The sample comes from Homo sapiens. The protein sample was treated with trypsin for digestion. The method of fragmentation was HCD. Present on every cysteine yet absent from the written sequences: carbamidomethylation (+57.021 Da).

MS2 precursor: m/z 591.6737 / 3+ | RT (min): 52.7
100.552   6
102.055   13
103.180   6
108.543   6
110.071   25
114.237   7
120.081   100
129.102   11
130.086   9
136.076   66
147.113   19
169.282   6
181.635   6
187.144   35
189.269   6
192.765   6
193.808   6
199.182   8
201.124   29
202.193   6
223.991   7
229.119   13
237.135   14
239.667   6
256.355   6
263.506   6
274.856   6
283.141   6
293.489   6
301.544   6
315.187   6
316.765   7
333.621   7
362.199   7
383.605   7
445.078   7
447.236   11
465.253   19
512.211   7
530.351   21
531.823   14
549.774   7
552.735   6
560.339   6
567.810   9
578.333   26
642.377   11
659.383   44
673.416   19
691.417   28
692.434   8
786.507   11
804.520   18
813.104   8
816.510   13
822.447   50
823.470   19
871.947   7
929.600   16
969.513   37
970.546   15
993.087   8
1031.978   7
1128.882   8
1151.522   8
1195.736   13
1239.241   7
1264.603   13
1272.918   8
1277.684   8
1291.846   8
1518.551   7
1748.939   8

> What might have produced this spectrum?
EVVHLILFYENRLK (0.99)

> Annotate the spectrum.
a(1) (102.055), imm. H (110.071), imm. F (120.081), y(1)-H2O (129.102), y(1)-NH3 (130.086), imm. Y (136.076), y(1) (147.113), a(2) (201.124), b(2) (229.119), internal VH (237.135), b(4)-H2O (447.236), b(4) (465.253), y(4) (530.351), b(5) (578.333), y(5) (659.383), b(6)-H2O (673.416), b(6) (691.417), y(6) (822.447), y(7) (969.513)

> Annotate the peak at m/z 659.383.
That's y(5) at m/z 659.383, in other words the last 5 residues (ENRLK), charge 1+.

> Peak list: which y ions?
y1, y4, y5, y6 and y7.

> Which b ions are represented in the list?
b2, b4, b5 and b6.